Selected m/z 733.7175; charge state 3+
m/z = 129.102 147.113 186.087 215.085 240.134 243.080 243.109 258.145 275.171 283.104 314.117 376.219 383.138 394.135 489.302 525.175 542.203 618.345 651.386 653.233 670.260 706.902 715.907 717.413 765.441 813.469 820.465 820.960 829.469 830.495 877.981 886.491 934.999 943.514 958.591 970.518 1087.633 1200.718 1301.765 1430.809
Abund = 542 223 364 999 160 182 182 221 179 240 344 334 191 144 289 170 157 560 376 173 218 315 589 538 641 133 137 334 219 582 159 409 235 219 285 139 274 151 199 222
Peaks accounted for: 147.11 is y_1, 275.17 is y_2, 376.22 is y_3, 489.30 is y_4, 618.35 is y_5, 717.41 is y_6, 830.50 is y_7, 958.59 is y_8, 1087.63 is y_9, 1200.72 is y_10, 1301.77 is y_11, 651.39 is y_11^2+, 1430.81 is y_12, 715.91 is y_12^2+, 765.44 is y_13^2+, 829.47 is y_14^2+, 886.49 is y_15^2+, 943.51 is y_16^2+, 243.08 is b_2, 314.12 is b_3, 542.20 is b_5, 670.26 is b_6, 129.10 is y_1-18, 258.15 is y_2-17, 813.47 is y_7-17, 706.90 is y_12-18^2+, 820.47 is y_14-18^2+, 820.96 is y_14-17^2+, 877.98 is y_15-17^2+, 935.00 is y_16-17^2+, 970.52 is y_17-17^2+, 525.18 is b_5-17, 653.23 is b_6-17, 215.09 is a_2, 186.09 is AN internal, 243.11 is NQ internal
Assignment: C[Pyro-carbamidomethyl]VANNQVETLEKLVELTQK [75%]

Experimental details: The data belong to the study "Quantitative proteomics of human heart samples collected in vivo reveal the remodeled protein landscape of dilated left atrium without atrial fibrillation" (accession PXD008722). Organism: Homo sapiens. Experimental condition: material: right atrium biopsy; clinical group: mitral valve regurgitation; fraction: 2. Protease for the digest: trypsin. Fragmentation by HCD; spectra measured on Q Exactive.